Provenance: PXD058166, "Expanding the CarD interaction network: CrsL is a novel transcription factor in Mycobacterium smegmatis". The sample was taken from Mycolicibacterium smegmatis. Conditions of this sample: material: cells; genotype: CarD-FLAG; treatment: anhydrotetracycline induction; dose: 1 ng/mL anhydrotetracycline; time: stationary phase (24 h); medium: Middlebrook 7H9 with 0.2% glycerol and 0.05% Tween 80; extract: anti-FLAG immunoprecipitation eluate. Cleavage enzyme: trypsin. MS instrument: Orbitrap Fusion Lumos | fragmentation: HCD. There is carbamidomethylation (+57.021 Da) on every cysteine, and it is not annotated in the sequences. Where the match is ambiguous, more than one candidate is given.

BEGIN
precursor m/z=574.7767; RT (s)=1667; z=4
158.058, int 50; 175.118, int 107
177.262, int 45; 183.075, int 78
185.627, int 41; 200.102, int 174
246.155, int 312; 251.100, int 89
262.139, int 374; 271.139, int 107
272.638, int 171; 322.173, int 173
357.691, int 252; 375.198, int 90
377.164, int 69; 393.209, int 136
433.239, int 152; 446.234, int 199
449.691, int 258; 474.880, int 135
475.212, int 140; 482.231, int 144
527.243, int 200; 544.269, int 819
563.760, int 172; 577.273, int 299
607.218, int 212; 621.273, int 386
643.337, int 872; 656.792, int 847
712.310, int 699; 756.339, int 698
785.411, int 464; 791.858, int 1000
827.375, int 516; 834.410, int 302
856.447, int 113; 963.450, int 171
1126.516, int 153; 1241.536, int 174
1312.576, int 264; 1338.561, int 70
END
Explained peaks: 175.118 y1 +R; 246.155 y2 +A; 375.198 y3 +E; 446.234 y4 +A; 577.273 y5 +M; 834.410 y7 +KE; 963.450 y8 +E; 482.231 y8(2+); 1126.516 y9 +Y; 563.760 y9(2+); 1241.536 y10 +D; 621.273 y10(2+); 1312.576 y11 +A; 656.792 y11(2+); 756.339 y13(2+) +AQ; 791.858 y14(2+) +A; 827.375 y15(2+) +A; 544.269 b5; 272.638 b5(2+); 643.337 b6 +V; 322.173 b6(2+); 357.691 b7(2+) +A; 785.411 b8 +A; 393.209 b8(2+); 856.447 b9 +A; 712.310 y12-17(2+); 527.243 b5-17; 200.102 AQ internal; 271.139 AAQ internal
Best match: KSAEQVAAAQADYEKEMAEAR, very high, 99%
Formula: C95H154N28O36S; Mass error: -1.1 ppm; Bond coverage: 15 of 20; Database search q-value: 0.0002; Protein's organism: Mycolicibacterium smegmatis; Observed mass: 2295.078 Da